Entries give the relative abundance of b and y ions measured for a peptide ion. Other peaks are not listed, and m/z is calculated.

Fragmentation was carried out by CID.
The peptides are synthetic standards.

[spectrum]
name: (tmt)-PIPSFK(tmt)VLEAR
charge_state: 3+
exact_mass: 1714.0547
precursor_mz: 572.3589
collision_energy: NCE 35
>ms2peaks
175.119  5 [y1]
188.103  1 [y3 2+]
246.156  40 [y2]
375.199  1 [y3]
440.307  14 [b2]
472.808  2 [y6 2+]
488.283  1 [y4]
546.342  2 [y7 2+]
564.863  5 [b6 2+]
587.351  1 [y5]
614.397  16 [b7 2+]
624.392  2 [b4]
638.385  31 [y9 2+]
670.939  12 [b8 2+]
694.927  3 [y10 2+]
735.460  100 [b9 2+]
771.460  30 [b5]
1275.762  2 [y9]

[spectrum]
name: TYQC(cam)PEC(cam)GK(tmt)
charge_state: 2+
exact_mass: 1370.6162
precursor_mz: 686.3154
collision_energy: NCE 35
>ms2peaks
265.118  8 [b2]
361.689  1 [y4 2+]
376.276  28 [y1]
393.177  10 [b3]
410.215  32 [y5 2+]
433.297  29 [y2]
490.231  27 [y6 2+]
553.208  33 [b4]
554.260  72 [y7 2+]
593.328  22 [y3]
635.792  18 [y8 2+]
650.260  26 [b5]
722.370  5 [y4]
779.303  6 [b6]
819.423  100 [y5]
939.333  9 [b7]
979.454  49 [y6]
996.355  6 [b8]
1107.512  4 [y7]

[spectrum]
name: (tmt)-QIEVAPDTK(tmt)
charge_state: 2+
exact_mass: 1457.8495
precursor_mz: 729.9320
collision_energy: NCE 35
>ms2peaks
358.229  31 [b1]
376.276  7 [y1]
471.313  17 [b2]
477.323  100 [y2]
592.350  4 [y3]
600.355  50 [b3]
689.403  66 [y4]
699.424  47 [b4]
760.440  38 [y5]
770.461  59 [b5]
859.509  23 [y6]
982.541  65 [b7]
988.551  22 [y7]
1083.588  3 [b8]
1101.635  25 [y8]

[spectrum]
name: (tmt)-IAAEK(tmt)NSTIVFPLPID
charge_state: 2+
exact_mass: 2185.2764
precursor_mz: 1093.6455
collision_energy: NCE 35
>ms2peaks
343.254  2 [b1]
344.182  13 [y3]
457.266  4 [y4]
485.328  1 [b3]
554.318  18 [y5]
614.371  4 [b4]
637.379  10 [b8 2+]
693.922  11 [b9 2+]
701.387  25 [y6]
743.456  77 [b10 2+]
786.964  2 [y12 2+]
800.455  5 [y7]
816.990  96 [b11 2+]
865.516  30 [b12 2+]
887.003  3 [y14 2+]
913.539  9 [y8]
922.058  24 [b13 2+]
922.522  100 [y15 2+]
970.585  7 [b14 2+]
971.629  16 [b5]
1014.587  9 [y9]
1027.127  40 [b15 2+]
1215.662  2 [y11]
1273.752  2 [b8]
1386.836  4 [b9]
1485.904  10 [b10]
1632.973  18 [b11]
1843.109  4 [b13]
1844.037  16 [y15]

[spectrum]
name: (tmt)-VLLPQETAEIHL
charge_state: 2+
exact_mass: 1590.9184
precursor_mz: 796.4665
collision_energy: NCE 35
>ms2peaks
269.161  17 [y2]
329.239  6 [b1]
382.245  6 [y3]
442.323  13 [b2]
511.287  3 [y4]
555.407  43 [b3]
582.325  2 [y5]
652.460  1 [b4]
683.372  6 [y6]
730.919  100 [b11 2+]
780.518  7 [b5]
909.561  13 [b6]
1010.608  7 [b7]
1037.526  24 [y9]
1081.646  8 [b8]
1150.610  4 [y10]
1210.688  41 [b9]
1263.694  7 [y11]
1323.772  70 [b10]

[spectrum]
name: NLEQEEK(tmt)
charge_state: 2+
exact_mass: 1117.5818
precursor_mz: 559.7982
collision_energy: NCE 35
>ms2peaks
228.134  29 [b2]
357.177  26 [b3]
376.276  100 [y1]
381.713  6 [y4 2+]
446.235  28 [y5 2+]
485.235  25 [b4]
502.777  25 [y6 2+]
505.318  52 [y2]
614.278  28 [b5]
634.361  37 [y3]
743.321  17 [b6]
762.419  54 [y4]
891.462  36 [y5]

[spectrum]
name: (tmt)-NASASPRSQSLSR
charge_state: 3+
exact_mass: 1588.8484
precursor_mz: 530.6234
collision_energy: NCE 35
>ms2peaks
175.119  17 [y1]
262.151  5 [y2]
295.666  2 [y5 2+]
339.182  1 [y6 2+]
344.213  10 [b1]
375.235  3 [y3]
415.250  9 [b2]
417.233  3 [y7 2+]
457.256  74 [b7 2+]
462.267  19 [y4]
465.759  28 [y8 2+]
500.772  31 [b8 2+]
502.282  22 [b3]
509.275  49 [y9 2+]
544.794  6 [y10 2+]
564.802  14 [b9 2+]
573.319  38 [b4]
588.310  17 [y11 2+]
590.326  16 [y5]
608.318  47 [b10 2+]
623.829  28 [y12 2+]
660.351  51 [b5]
664.860  68 [b11 2+]
677.358  45 [y6]
708.376  100 [b12 2+]
757.404  3 [b6]
913.505  22 [b7]
1000.537  2 [b8]

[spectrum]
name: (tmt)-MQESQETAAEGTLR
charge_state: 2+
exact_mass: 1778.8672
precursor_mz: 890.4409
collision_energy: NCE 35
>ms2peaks
288.203  4 [y2]
359.198  1 [y7 2+]
361.211  37 [b1]
389.251  2 [y3]
446.272  83 [y4]
489.269  40 [b2]
575.315  15 [y5]
618.312  81 [b3]
646.352  22 [y6]
705.344  26 [b4]
717.389  25 [y7]
818.437  74 [y8]
833.402  38 [b5]
947.479  28 [y9]
962.445  71 [b6]
1063.493  32 [b7]
1075.538  20 [y10]
1134.530  45 [b8]
1162.570  100 [y11]
1205.567  47 [b9]
1291.612  43 [y12]
1334.610  86 [b10]
1391.631  9 [b11]
1419.671  50 [y13]
1492.679  13 [b12]
1605.763  23 [b13]